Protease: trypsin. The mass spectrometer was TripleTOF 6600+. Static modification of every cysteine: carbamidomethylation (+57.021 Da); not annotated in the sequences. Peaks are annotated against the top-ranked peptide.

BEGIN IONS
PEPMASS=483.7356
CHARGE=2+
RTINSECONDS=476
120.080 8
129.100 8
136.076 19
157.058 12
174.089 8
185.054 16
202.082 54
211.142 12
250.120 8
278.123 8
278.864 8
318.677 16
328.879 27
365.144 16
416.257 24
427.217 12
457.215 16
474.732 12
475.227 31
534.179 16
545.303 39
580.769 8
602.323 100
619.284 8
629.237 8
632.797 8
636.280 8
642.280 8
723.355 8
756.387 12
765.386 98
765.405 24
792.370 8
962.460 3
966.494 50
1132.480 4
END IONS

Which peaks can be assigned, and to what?
immonium Y = 136.076, b2-NH3 = 185.054, b2 = 202.082, b3 = 365.144, y3 = 416.257, precursor-H2O 2+ = 474.732, b5-NH3 = 534.179, y4 = 545.303, y5 = 602.323, y6 = 765.386

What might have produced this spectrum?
{"SNYGELQR": "near certain"}

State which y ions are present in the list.
y3, y4, y5 and y6.

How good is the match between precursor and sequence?
The deviation from the calculated m/z of 483.7356 is 0.0 ppm.